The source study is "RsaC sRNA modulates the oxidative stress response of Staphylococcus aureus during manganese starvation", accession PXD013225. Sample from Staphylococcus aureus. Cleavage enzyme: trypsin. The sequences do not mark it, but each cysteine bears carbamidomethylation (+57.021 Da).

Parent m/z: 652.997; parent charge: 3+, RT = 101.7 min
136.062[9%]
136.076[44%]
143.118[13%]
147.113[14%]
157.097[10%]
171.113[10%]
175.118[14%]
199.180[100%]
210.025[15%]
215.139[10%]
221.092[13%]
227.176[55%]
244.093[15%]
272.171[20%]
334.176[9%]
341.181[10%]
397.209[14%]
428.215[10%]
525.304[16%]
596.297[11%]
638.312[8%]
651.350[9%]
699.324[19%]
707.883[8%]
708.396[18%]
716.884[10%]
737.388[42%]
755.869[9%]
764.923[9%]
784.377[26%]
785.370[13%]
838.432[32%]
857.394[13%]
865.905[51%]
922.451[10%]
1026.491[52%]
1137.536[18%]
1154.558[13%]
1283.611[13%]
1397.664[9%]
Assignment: ILYGLNEQGMTPDKSYK (prob. 99%)
Modifications: none; Calculated monoisotopic mass: 1955.9663 Da; Intensity explained: 78%; Cleavages seen: 13 of 16; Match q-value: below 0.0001
Labelled peaks: {"imm. Y": 136.08, "internal GL-28": 143.12, "y_1": 147.11, "internal GL": 171.11, "a_2": 199.18, "internal YG": 221.09, "b_2": 227.18, "internal NE": 244.09, "internal LYG": 334.18, "internal PDK": 341.18, "y_3": 397.21, "internal PDKS": 428.22, "y_4": 525.30, "y_12(2+)": 699.32, "y_6": 737.39, "y_13(2+)": 755.87, "y_14(2+)": 784.38, "y_7": 838.43, "y_15-17(2+)": 857.39, "y_15(2+)": 865.91, "y_16(2+)": 922.45, "y_9": 1026.49, "y_10-17": 1137.54, "y_10": 1154.56, "y_11": 1283.61}